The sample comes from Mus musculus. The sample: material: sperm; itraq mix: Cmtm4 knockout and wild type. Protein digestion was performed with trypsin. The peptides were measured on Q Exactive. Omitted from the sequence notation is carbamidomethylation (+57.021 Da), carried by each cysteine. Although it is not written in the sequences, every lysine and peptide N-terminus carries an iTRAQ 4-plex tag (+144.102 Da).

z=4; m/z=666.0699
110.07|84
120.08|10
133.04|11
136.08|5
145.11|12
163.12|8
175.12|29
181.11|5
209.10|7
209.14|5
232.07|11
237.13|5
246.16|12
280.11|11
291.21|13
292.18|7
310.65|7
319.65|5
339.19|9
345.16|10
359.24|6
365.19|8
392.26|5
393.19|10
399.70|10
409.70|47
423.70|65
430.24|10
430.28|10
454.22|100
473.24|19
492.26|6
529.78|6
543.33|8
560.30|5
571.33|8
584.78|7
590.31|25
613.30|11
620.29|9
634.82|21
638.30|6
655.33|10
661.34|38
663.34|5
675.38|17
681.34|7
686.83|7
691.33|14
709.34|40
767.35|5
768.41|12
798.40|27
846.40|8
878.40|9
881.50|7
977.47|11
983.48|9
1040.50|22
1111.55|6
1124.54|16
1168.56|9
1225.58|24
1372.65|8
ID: GHDPSAHVLACFGGAGGQHACAIAR, probability 99%
Modifications: only the fixed ones; Calculated monoisotopic mass: 2660.2570 Da; Share of listed intensity explained: 75%; Bond coverage: 20 of 24; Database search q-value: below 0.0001; Species: Mus musculus; Order not shown by the fragments: G1-H2, P4-S5, A10-C11, G17-Q18
What each peak is:
110.07  immonium H
120.08  immonium F
133.04  immonium C(cam)
145.11  cleaved tag
175.12  y1
181.11  AH-CO internal
209.10  AH internal
209.14  HV-CO internal
232.07  AC internal
237.13  HV internal
246.16  y2
310.65  b5-H2O^2
319.65  b5^2
339.19  b2
345.16  LAC internal
359.24  y3
393.19  PSAH internal
399.70  y7^2
423.70  b7^2
430.28  y4
454.22  b3
473.24  b8^2
492.26  PSAHV internal
529.78  b9^2
584.78  y12^2
590.31  y5
613.30  y13^2
620.29  b5-H2O
638.30  b5
661.34  y6
681.34  a6
686.83  y14^2
691.33  b20^3
709.34  b6
798.40  y7
846.40  b7
983.48  y9
1040.50  y10
1111.55  y11
1168.56  y12
1225.58  y13
1372.65  y14